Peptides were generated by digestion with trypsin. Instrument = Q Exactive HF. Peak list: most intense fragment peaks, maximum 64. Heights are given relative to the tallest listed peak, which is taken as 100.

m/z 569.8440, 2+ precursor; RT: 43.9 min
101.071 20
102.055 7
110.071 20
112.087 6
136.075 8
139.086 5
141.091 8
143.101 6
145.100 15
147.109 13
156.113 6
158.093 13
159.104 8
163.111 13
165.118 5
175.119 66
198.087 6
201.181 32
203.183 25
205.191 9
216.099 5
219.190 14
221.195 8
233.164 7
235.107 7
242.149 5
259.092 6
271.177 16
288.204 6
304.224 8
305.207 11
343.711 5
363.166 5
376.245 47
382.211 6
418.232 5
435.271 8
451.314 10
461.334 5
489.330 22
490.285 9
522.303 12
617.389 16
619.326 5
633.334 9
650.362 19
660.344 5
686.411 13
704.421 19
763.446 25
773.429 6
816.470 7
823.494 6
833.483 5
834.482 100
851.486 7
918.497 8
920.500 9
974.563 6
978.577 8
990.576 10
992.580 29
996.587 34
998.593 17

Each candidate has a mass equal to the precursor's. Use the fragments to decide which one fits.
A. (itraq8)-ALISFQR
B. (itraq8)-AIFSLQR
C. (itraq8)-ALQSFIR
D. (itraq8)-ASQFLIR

Choice C, (itraq8)-ALQSFIR. Number of matched b and y ions: 5 for A, 5 for B, 11 for C and 5 for D.

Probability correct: 95%
Fragment assignments: imm(Q) (101.071) | imm(R-NH3) (112.087) | y1-NH3 (158.093) | y1 (175.119) | QS-H2O internal (198.087) | QS internal (216.099) | SF internal (235.107) | LQ internal (242.149) | y2-NH3 (271.177) | y2 (288.204) | QSF internal (363.166) | b1 (376.245) | y3 (435.271) | a2 (461.334) | b2 (489.330) | y4 (522.303) | b3 (617.389) | y5-NH3 (633.334) | y5 (650.362) | b4-H2O (686.411) | b4 (704.421) | y6 (763.446) | a5 (823.494) | b5-H2O (833.483) | b5-NH3 (834.482) | b5 (851.486)